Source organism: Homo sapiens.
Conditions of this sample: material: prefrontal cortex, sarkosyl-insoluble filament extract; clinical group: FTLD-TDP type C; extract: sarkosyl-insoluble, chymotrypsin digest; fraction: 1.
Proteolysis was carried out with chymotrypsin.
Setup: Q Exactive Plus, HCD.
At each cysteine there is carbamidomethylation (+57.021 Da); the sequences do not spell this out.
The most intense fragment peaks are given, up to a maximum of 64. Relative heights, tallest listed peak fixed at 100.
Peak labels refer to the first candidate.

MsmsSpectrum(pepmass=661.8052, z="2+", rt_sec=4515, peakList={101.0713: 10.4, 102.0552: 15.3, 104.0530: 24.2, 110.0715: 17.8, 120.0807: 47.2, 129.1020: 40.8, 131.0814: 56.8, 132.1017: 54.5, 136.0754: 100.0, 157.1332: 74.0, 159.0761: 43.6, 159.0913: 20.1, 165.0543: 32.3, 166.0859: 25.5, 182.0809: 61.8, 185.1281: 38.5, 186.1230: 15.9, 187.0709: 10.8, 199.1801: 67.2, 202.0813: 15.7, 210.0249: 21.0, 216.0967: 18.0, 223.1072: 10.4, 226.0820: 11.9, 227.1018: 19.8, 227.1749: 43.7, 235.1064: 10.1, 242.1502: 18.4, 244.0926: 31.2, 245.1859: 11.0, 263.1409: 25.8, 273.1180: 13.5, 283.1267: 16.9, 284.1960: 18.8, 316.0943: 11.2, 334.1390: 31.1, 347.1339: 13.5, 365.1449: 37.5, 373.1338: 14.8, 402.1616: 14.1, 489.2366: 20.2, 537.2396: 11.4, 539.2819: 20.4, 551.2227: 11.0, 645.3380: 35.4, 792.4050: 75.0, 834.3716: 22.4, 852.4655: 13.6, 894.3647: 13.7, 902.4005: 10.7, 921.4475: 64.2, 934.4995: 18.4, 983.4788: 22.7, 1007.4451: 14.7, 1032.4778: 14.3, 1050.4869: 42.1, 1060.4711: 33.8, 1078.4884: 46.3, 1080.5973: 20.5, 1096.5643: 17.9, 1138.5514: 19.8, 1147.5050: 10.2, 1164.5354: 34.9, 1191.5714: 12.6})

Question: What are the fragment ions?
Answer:
| m/z | ion |
|---|---|
| 792.4050 | y6 |
| 921.4475 | y7 |
| 131.0814 | a2 |
| 132.1017 | y1 |
| 120.0807 | Imm-F |
| 159.0761 | b2 |
| 1050.4869 | y8 |
| 645.3380 | y5 |
| 1164.5354 | y9 |
| 1060.4711 | b9 |
| 263.1409 | y2 |
| 104.0530 | Imm-M |
| 834.3716 | b7 |
| 489.2366 | y4 |
| 102.0552 | Imm-E |
| 373.1338 | internal NEE |
| 1032.4778 | y8-H2O |
| 402.1616 | b4 |
| 273.1180 | b3 |
| 1147.5050 | y9-NH3 |

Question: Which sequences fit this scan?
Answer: {"SANEEFRPEML": 0.99}

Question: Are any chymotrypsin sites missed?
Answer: Missed sites: 1, after F6.

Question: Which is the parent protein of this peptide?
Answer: 11-beta-hydroxysteroid dehydrogenase 1 (HSD11B1, P28845), residues 22 to 32.